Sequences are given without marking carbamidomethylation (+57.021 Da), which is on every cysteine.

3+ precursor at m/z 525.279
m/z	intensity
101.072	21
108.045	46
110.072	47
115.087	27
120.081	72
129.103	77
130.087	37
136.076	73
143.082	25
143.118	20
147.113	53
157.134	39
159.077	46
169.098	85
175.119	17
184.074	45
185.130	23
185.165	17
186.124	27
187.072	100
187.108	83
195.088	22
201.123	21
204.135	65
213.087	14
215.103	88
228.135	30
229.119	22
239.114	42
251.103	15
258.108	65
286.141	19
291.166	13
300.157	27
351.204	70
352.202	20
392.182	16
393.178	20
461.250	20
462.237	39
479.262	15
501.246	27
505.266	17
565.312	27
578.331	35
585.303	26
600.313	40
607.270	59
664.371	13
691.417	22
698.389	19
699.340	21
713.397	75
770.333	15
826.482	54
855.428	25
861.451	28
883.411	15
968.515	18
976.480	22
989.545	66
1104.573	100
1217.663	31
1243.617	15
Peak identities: y1 at 147.113, y2 at 204.135, y3 at 351.204, y4 at 479.262, y5 at 578.331, y6 at 691.417, y9 at 1104.573, y10 at 1217.663, b2 at 215.103, b3 at 286.141, b6 at 607.270, b7 at 770.333, b8 at 883.411, y1-H2O at 129.103, y1-NH3 at 130.087, y2-H2O at 186.124, y4-H2O at 461.250, y4-NH3 at 462.237, a2 at 187.108, a8 at 855.428, int(DAA) at 258.108, int(AALD[+21.9819]) at 393.178, imm(Q) at 101.072, imm(F) at 120.081, imm(Y) at 136.076
Candidate peptides:
1. VDAALDYLLVQFGK and a sodium ion in place of a proton (+21.982 Da), position not fixed by the fragments | fairly high
Protein match: Transaldolase (NCU02136, Q7SE40); Position in protein: 71-84; Taxon: Neurospora crassa

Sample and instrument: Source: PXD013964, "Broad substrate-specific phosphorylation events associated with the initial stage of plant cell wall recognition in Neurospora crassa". Material from Neurospora crassa was analysed. Experimental condition: strain: FGSC 2489; genotype: wild type; medium: Vogel's salts, pre-grown on 2% sucrose; treatment: cellobiose; dose: 0.5%; time: 2 minute. Digestion was done with trypsin. Mass spectrometer used: Q Exactive.